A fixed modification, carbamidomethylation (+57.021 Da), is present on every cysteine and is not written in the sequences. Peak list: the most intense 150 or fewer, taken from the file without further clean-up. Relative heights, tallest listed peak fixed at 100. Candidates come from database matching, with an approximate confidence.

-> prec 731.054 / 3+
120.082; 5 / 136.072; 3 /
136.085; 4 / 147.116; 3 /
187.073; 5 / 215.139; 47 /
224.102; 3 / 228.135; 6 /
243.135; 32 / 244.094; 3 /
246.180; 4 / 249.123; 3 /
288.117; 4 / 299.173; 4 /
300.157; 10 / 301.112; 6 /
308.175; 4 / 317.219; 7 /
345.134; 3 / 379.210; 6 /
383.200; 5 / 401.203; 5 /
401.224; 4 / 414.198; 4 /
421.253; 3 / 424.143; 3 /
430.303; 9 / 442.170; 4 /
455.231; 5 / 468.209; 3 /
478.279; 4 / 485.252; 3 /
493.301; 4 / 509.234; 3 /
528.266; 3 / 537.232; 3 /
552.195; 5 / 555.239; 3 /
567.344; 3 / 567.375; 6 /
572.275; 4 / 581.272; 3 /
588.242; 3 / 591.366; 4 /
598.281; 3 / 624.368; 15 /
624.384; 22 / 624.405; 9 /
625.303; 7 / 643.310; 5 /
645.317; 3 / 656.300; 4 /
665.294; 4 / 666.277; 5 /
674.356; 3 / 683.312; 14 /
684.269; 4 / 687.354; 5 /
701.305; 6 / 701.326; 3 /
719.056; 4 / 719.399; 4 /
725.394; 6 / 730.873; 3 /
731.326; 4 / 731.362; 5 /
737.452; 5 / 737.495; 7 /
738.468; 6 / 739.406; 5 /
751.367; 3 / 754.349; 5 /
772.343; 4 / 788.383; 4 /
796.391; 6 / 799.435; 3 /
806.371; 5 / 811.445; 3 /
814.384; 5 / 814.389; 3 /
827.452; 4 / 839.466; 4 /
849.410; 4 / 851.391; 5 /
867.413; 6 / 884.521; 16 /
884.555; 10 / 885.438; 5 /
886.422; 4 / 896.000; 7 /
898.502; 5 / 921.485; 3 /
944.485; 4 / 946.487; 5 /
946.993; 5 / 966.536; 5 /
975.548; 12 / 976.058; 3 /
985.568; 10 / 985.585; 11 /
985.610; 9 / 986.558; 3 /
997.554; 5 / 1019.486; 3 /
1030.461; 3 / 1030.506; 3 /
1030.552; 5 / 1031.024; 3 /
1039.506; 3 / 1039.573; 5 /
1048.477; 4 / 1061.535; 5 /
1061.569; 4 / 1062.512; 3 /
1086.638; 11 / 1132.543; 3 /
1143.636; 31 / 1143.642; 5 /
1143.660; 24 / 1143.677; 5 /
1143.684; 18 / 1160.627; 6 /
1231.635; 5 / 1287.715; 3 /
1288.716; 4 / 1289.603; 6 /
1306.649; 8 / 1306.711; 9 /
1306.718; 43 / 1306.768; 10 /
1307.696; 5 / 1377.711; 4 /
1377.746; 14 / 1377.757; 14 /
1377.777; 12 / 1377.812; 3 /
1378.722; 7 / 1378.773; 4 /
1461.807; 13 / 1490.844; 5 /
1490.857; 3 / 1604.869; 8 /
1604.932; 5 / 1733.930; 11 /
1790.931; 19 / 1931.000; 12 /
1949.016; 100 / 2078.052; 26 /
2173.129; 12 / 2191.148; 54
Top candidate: IEGTGENLAYGTTFIGHLAVK
Match confidence: 99%
Modified residues: none; Chemical formula: C99H155N25O31; Calculated mass: 2190.1321 Da; Share of listed intensity explained: 52%; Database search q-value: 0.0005; Neutral mass: 2190.140 Da; Stretches of unproven order: F14-I15, G16-H17, V20-K21
Matched peaks: 1949.016 y(19); 2191.148 precursor; 215.139 a(2); 1306.718 y(12); 243.135 b(2); 2078.052 y(20); 1143.660 y(11); 624.384 y(6); 1790.931 y(17); 884.521 y(8); 1377.757 y(13); 683.312 b(7)-H2O; 1931.000 y(19)-H2O; 1086.638 y(10); 985.585 y(9); 1733.930 y(16); 300.157 b(3); 430.303 y(4); 1604.869 y(15); 317.219 y(3); 301.112 int. GEN; 701.305 b(7); 867.413 b(9)-H2O; 1289.603 b(13)-H2O; 379.210 int. GHLA; 796.391 b(8)-H2O; 228.135 int. NL; 946.487 y(18)(2+); 885.438 b(9); 1490.844 y(14); 814.384 b(8); 946.993 y(18)(2+) iso1; 401.203 b(4); 383.200 b(4)-H2O; 187.073 int. EG; 120.082 imm(F); 414.198 int. GENL; 246.180 y(2); 299.173 int. NLA; 493.301 y(9)(2+); 1288.716 y(12)-H2O; 1048.477 b(10); 244.094 int. EN; 1031.024 y(20)-NH3(2+); 249.123 int. TF; 1030.506 b(10)-H2O

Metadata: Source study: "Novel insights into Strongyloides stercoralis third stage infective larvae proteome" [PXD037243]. Sample species: Strongyloides stercoralis. The study characterises the proteome of Strongyloides stercoralis infective third-stage larvae (iL3) cultured from the stool of an infected person. Identified proteins were annotated by GO and InterPro terms and screened for low homology and predicted B-cell epitopes to propose serodiagnostic candidates. There is no comparison between conditions. Recorded for this sample: material: infective third-stage larvae (iL3); time: 3 days agar plate culture; extract: RapiGest SF in TEAB lysate, tryptic digest. The proteins underwent trypsin digestion. Mass spectrometer: TripleTOF 5600.